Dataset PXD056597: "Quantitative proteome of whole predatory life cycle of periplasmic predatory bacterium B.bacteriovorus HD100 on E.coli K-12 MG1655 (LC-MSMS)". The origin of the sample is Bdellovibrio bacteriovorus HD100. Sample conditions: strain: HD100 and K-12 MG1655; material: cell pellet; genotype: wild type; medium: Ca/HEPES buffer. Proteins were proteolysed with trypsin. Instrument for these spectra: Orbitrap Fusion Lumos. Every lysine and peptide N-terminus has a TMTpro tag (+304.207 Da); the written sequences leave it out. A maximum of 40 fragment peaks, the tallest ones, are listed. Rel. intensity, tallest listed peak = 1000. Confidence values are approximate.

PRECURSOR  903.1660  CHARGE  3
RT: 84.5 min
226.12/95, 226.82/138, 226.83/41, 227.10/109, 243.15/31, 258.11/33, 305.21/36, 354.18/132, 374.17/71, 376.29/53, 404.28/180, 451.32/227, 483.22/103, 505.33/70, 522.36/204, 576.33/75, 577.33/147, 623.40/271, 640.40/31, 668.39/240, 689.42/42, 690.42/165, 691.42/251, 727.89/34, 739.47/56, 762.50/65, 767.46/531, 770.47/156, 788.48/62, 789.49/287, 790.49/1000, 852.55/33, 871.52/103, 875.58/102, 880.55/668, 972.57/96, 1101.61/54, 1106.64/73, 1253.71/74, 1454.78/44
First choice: VTYVIPEFPQQETTFTAK
Match confidence: 0.99
PTMs: only the fixed ones
Chemical formula: C114[13C]14H197N23[15N]4O36
Mass error: -0.1 ppm
Share of listed intensity explained: 61%
Cleavages seen: 14 of 17
Observed mass: 2706.476 Da
Residues whose order the peaks leave open: P6-E7, P9-Q11
Peak labels:
226.12/95 int. PQ, 226.82/138 n/a, 226.83/41 n/a, 227.10/109 int. PE, 243.15/31 n/a, 258.11/33 int. QE, 305.21/36 cleaved tag, 354.18/132 int. PQQ, 374.17/71 int. PEF, 376.29/53 a1, 404.28/180 b1, 451.32/227 y1, 483.22/103 int. PQQE, 505.33/70 b2, 522.36/204 y2, 576.33/75 n/a, 577.33/147 n/a, 623.40/271 y3, 640.40/31 a3, 668.39/240 b3, 689.42/42 n/a, 690.42/165 n/a, 691.42/251 n/a, 727.89/34 y10^2, 739.47/56 a4, 762.50/65 n/a, 767.46/531 b4, 770.47/156 y4, 788.48/62 n/a, 789.49/287 n/a, 790.49/1000 n/a, 852.55/33 a5, 871.52/103 y5, 875.58/102 n/a, 880.55/668 b5, 972.57/96 y6, 1101.61/54 y7, 1106.64/73 b7, 1253.71/74 b8, 1454.78/44 y10